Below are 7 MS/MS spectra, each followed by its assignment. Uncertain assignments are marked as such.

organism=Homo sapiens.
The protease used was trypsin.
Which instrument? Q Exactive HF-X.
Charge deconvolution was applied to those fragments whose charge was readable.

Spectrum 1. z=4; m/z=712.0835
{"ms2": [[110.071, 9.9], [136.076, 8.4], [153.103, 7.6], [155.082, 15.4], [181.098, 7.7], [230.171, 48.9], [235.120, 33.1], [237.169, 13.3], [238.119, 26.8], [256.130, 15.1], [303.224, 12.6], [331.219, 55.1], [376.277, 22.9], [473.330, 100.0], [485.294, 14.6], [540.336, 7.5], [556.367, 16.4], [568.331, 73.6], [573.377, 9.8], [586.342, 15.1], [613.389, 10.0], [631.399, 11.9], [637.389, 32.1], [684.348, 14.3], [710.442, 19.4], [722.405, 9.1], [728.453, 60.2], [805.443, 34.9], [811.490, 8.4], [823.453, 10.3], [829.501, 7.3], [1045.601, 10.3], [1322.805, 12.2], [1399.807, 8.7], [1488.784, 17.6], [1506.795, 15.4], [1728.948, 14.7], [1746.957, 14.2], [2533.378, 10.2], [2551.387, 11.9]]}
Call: (+229.16)-TPGTPGT(+79.97)PS(+79.97)YPRT(+79.97)PHTPGTPK(+229.16)
Estimated confidence: tentative
Other contenders: (+229.16)-TPGTPGT(+79.97)PS(+79.97)YPRTPHT(+79.97)PGTPK(+229.16) (doubtful); (+229.16)-TPGTPGT(+79.97)PSY(+79.97)PRT(+79.97)PHTPGTPK(+229.16) (doubtful); (+229.16)-TPGTPGT(+79.97)PSY(+79.97)PRTPHT(+79.97)PGTPK(+229.16) (doubtful)
Measured neutral mass: 2844.305 Da
Annotated peaks for the first candidate:
110.071,immonium H
136.076,immonium Y
155.082,int PG
230.171,intact tag
235.120,int PH
237.169,y2++
238.119,int PGT-H2O
256.130,int PGT
303.224,a1+
331.219,b1+
376.277,y1+
473.330,y2+
485.294,b3+
556.367,y3-H2O+
568.331,b4-H2O+
586.342,b4+
613.389,y4-H2O+
631.399,y4+
710.442,y5-H2O+
722.405,b6-H2O+
728.453,y5+
811.490,y6-H2O+
823.453,b7-H3PO4+
829.501,y6+
1045.601,y8-H2O+
1399.807,y11-H3PO4+

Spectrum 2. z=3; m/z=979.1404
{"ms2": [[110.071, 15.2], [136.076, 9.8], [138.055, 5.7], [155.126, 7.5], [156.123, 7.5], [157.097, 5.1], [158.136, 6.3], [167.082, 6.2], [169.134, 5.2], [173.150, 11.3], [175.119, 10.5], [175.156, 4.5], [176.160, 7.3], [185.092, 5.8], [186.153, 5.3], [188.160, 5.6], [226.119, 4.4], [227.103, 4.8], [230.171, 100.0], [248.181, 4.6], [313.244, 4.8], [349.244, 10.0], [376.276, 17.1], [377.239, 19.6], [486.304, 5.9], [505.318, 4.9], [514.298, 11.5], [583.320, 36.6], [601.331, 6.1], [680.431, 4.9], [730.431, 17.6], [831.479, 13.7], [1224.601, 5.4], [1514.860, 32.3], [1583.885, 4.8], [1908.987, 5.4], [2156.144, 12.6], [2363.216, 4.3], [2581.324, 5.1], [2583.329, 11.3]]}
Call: (+229.16)-FHS(+79.97)PSTTWS(+79.97)PNK(+229.16)DTPQEK(+229.16) isolated at M+1
Estimated confidence: doubtful
Other contenders: (+229.16)-FHSPS(+79.97)TTWS(+79.97)PNK(+229.16)DTPQEK(+229.16) isolated at M+1 (doubtful); (+229.16)-FHSPST(+79.97)TWS(+79.97)PNK(+229.16)DTPQEK(+229.16) isolated at M+1 (doubtful); (+229.16)-FHSPSTT(+79.97)WS(+79.97)PNK(+229.16)DTPQEK(+229.16) isolated at M+1 (doubtful)
Measured neutral mass: 2934.399 Da (M+1 peak)
Annotated peaks for the first candidate:
110.071,immonium H
157.097,int PS-CO
167.082,int PS-H2O
185.092,int PS
226.119,int PQ
230.171,intact tag
349.244,a1+
376.276,y1+
377.239,b1+
486.304,a2+
505.318,y2+
514.298,b2+
583.320,b3-H3PO4+
730.431,y4+
831.479,y5+
1514.860,y9+
1583.885,y10-H3PO4+
2156.144,y15-H3PO4+

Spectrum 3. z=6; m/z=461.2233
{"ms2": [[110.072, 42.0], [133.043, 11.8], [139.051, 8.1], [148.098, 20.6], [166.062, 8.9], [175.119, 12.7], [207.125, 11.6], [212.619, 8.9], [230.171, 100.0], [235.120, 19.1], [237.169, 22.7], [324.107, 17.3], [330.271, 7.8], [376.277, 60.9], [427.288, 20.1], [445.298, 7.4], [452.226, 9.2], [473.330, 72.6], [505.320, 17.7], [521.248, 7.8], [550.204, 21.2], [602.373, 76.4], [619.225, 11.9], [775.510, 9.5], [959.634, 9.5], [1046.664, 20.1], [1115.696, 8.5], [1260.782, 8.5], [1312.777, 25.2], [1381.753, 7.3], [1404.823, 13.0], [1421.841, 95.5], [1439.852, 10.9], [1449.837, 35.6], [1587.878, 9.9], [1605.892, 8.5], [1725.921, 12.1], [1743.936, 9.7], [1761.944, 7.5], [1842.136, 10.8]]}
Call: (+229.16)-SK(+229.16)TPSRQSHS(+79.97)S(+79.97)SS(+79.97)PHPK(+229.16)
Estimated confidence: doubtful
Other contenders: (+229.16)-SK(+229.16)TPSRQS(+79.97)HS(+79.97)SSS(+79.97)PHPK(+229.16) (doubtful); (+229.16)-SK(+229.16)TPSRQSHSS(+79.97)S(+79.97)S(+79.97)PHPK(+229.16) (doubtful); (+229.16)-SK(+229.16)TPSRQS(+79.97)HSS(+79.97)SS(+79.97)PHPK(+229.16) (doubtful)
Measured neutral mass: 2761.296 Da
Annotated peaks for the first candidate:
110.072,immonium H
230.171,intact tag
237.169,y2++
376.277,y1+
473.330,y2+
775.510,b3+
1115.696,b6+
1312.777,b8-H2O+
1449.837,b9-H2O+

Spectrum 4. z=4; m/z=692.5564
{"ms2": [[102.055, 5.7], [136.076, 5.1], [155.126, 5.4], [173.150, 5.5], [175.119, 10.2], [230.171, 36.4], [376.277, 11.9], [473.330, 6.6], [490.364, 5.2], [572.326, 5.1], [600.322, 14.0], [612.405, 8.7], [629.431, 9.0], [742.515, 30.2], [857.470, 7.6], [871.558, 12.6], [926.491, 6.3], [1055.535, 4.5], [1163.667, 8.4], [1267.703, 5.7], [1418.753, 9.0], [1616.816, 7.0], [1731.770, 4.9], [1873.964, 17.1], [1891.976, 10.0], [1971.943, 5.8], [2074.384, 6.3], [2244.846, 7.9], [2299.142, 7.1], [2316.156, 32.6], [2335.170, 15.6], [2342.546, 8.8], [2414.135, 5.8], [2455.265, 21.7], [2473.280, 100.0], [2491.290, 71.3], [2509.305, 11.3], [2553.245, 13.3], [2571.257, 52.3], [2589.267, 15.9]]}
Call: (+229.16)-T(+79.97)ASETRS(+79.97)EGS(+79.97)EYEEIPK(+229.16)R
Estimated confidence: tentative
Other contenders: (+229.16)-TAS(+79.97)ETRS(+79.97)EGS(+79.97)EYEEIPK(+229.16)R (doubtful); (+229.16)-TASET(+79.97)RS(+79.97)EGS(+79.97)EYEEIPK(+229.16)R (doubtful)
Measured neutral mass: 2766.196 Da
Annotated peaks for the first candidate:
102.055,immonium E
136.076,immonium Y
175.119,y1+
230.171,intact tag
600.322,b4-H3PO4+
612.405,y3-NH3+
629.431,y3+
742.515,y4+
857.470,b6-H3PO4+
871.558,y5+
1163.667,y7+
1418.753,y10-H3PO4+
1971.943,y14-H3PO4+

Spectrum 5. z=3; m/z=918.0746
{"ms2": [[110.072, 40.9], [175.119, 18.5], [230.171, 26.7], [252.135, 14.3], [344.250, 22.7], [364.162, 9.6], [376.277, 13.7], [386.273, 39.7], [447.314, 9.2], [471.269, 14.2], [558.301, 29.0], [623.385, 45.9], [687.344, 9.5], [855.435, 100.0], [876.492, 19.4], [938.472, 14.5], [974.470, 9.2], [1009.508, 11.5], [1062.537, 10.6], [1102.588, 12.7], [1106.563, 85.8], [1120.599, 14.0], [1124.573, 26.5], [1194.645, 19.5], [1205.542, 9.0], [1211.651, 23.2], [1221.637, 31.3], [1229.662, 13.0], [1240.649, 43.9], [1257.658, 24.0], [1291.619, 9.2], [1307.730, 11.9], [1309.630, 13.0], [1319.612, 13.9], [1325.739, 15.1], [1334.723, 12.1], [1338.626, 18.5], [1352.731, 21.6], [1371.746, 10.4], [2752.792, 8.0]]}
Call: (+229.16)-RPAS(+79.97)PSS(+79.97)PEHLPAT(+79.97)PAESPAQR
Estimated confidence: leaning
Other contenders: (+229.16)-RPAS(+79.97)PS(+79.97)SPEHLPAT(+79.97)PAESPAQR (doubtful); (+229.16)-RPASPS(+79.97)S(+79.97)PEHLPAT(+79.97)PAESPAQR (doubtful)
Measured neutral mass: 2751.202 Da
Annotated peaks for the first candidate:
110.072,immonium H
175.119,y1+
230.171,intact tag
364.162,int PEH
386.273,b1+
471.269,y4+
558.301,y5+
623.385,b4-H3PO4+
687.344,y6+
855.435,y8+
938.472,y9-H3PO4+
974.470,b7-H3PO4+
1009.508,y10-H3PO4+
1106.563,y11-H3PO4+

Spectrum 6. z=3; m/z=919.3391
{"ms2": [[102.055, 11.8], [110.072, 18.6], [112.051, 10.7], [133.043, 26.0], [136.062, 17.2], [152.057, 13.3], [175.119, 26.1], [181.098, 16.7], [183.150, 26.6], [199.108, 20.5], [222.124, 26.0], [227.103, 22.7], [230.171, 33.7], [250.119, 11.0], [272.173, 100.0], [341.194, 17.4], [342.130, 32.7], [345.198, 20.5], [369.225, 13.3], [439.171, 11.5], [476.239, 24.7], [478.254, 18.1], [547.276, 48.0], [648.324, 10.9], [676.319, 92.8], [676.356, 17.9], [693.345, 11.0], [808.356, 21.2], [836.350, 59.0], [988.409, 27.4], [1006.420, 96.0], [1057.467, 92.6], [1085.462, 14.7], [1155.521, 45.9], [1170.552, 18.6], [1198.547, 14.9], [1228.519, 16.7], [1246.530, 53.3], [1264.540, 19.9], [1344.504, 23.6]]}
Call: (+229.16)-DMAEC(+57.02)ST(+79.97)PLPEDC(+57.02)S(+79.97)PTHS(+79.97)PR
Estimated confidence: leaning
Other contenders: (+229.16)-DMAEC(+57.02)S(+79.97)TPLPEDC(+57.02)S(+79.97)PTHS(+79.97)PR (doubtful)
Measured neutral mass: 2754.995 Da
Annotated peaks for the first candidate:
102.055,immonium E
110.072,immonium H
133.043,immonium C(cam)
175.119,y1+
181.098,int PT-H2O
199.108,int PT
227.103,int PE
230.171,intact tag
272.173,y2+
341.194,y3-H3PO4+
342.130,int PED
345.198,b1+
439.171,y3+
476.239,b2+
478.254,y4-H3PO4+
547.276,b3+
648.324,a4+
676.319,b4+
676.356,y6-H3PO4+
808.356,a5+
836.350,b5+
1006.420,b7-H3PO4+
1344.504,y11-H3PO4+

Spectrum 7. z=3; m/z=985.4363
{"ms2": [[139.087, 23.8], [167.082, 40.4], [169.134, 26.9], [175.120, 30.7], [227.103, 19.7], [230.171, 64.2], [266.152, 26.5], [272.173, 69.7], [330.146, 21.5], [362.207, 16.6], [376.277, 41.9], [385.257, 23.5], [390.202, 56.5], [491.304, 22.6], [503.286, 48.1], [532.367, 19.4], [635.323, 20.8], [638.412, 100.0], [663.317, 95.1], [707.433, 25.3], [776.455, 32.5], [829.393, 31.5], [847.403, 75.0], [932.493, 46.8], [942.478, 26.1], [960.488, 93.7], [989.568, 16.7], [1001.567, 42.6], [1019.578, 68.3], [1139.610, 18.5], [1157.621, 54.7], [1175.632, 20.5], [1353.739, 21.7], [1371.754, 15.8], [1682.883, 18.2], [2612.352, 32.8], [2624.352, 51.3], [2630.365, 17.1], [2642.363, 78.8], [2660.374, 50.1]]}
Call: (+229.16)-C(+57.02)IC(+57.02)PSLPYS(+79.97)PVSS(+79.97)PQSS(+79.97)PRLPR
Estimated confidence: tentative
Other contenders: (+229.16)-C(+57.02)IC(+57.02)PSLPYSPVS(+79.97)S(+79.97)PQSS(+79.97)PRLPR (doubtful); (+229.16)-C(+57.02)IC(+57.02)PSLPY(+79.97)SPVSS(+79.97)PQSS(+79.97)PRLPR (doubtful); (+229.16)-C(+57.02)IC(+57.02)PSLPYS(+79.97)PVS(+79.97)SPQSS(+79.97)PRLPR (doubtful)
Measured neutral mass: 2953.287 Da
Annotated peaks for the first candidate:
175.120,y1+
230.171,intact tag
272.173,y2+
362.207,a1+
385.257,y3+
390.202,b1+
503.286,b2+
635.323,a3+
638.412,y5+
663.317,b3+
707.433,y6-H3PO4+
829.393,b5-H2O+
847.403,b5+
932.493,a6+
942.478,b6-H2O+
960.488,b6+
1019.578,y9-H3PO4+